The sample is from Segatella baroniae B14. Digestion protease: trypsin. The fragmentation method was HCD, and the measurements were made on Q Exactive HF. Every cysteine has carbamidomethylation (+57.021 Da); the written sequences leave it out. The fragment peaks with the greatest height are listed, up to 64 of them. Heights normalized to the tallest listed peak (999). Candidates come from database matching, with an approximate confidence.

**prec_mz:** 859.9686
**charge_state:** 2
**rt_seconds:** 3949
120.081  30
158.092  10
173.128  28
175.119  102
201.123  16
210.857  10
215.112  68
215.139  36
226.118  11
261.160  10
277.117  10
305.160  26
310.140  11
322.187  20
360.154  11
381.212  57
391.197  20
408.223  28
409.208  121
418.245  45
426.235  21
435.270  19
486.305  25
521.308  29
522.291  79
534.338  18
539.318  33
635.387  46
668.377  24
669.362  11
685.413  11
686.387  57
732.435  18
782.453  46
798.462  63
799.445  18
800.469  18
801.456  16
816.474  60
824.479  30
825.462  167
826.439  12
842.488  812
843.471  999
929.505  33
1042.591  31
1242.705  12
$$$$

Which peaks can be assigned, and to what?
486.31  y4
929.51  y8
1042.59  y9 +I
1242.71  y11 +TV
686.39  y12(2+) +E
201.12  b2 +SI
173.13  a2
120.08  Imm-F

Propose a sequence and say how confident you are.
{"SIFETVISVEQPNKK": "firm"}

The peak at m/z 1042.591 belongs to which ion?
m/z 1042.591 represents y9, namely the last 9 residues (ISVEQPNKK), charge 1+.

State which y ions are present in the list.
y4, y8, y9, y11 and y12.